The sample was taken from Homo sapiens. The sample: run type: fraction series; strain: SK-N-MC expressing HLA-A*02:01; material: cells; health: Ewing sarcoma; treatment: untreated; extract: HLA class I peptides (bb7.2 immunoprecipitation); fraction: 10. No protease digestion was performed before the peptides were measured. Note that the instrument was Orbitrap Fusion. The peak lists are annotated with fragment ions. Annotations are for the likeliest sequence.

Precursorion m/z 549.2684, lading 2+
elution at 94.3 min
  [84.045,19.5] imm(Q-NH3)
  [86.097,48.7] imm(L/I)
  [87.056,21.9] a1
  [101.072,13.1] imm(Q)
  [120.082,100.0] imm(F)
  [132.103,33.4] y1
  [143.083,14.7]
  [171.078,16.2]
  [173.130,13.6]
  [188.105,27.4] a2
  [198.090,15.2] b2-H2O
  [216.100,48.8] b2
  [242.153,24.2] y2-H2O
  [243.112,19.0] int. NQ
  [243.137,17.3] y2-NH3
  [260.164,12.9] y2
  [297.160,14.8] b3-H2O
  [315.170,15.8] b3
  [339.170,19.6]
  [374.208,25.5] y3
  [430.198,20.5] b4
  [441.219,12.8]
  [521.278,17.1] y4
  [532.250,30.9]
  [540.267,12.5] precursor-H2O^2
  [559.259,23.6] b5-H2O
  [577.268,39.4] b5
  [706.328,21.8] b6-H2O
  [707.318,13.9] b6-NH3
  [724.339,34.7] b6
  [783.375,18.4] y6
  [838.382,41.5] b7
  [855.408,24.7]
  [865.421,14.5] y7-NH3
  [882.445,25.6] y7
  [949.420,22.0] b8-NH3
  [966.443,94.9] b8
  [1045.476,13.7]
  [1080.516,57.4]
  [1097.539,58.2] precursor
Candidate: NTVDFFNQI (0.99)
Mods: none; Formula: C50H72N12O16; Calculated mass: 1096.5189 Da; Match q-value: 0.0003